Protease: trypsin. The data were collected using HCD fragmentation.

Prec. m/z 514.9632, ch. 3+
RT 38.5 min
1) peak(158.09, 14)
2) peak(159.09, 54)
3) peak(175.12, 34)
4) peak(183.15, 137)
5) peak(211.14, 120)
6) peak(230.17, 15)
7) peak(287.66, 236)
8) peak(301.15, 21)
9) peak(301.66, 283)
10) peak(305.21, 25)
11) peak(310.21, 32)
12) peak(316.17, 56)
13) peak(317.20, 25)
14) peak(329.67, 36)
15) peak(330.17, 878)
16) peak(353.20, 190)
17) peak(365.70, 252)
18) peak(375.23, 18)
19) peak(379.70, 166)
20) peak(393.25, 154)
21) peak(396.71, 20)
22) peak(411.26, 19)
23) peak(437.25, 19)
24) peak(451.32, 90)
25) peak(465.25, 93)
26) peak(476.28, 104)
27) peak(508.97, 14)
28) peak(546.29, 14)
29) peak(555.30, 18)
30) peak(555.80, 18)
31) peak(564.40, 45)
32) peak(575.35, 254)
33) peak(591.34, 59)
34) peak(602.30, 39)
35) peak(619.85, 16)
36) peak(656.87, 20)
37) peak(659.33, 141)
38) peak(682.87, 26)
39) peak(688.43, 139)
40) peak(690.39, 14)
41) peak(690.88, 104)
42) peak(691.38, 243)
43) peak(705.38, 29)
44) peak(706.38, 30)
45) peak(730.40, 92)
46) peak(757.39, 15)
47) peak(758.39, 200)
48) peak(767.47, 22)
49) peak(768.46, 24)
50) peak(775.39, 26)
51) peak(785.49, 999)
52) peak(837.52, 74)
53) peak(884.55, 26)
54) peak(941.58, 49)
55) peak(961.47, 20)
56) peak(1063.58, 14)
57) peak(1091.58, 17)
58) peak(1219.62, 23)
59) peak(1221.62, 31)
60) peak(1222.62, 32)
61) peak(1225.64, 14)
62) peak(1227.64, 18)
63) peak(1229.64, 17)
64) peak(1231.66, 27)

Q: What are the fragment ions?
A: 175.12 is y1 +R; 375.23 is y3 +IS; 476.28 is y4 +T; 575.35 is y5 +V; 688.43 is y6 +L; 785.49 is y7 +P; 393.25 is y7^2; 884.55 is y8 +V; 941.58 is y9 +G; 465.25 is b1 +[+304.2071]-C[+57.0215]; 602.30 is b2 +H; 301.66 is b2^2; 659.33 is b3 +G; 330.17 is b3^2; 758.39 is b4 +V; 379.70 is b4^2; 158.09 is y1-NH3; 767.47 is y7-H2O; 768.46 is y7-NH3; 437.25 is a1; 730.40 is a4; 183.15 is int PL-CO; 211.14 is int PL; 310.21 is int VPL; 411.26 is int PLVT; 305.21 is whole tag

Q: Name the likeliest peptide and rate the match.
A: [+304.2071]-C[+57.0215]HGVPLVTISR
Match confidence: firm

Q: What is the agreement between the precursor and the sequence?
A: The calculated m/z equals 514.9630; accordingly, the error equals +0.3 ppm.

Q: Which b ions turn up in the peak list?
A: b1, b2, b3 and b4.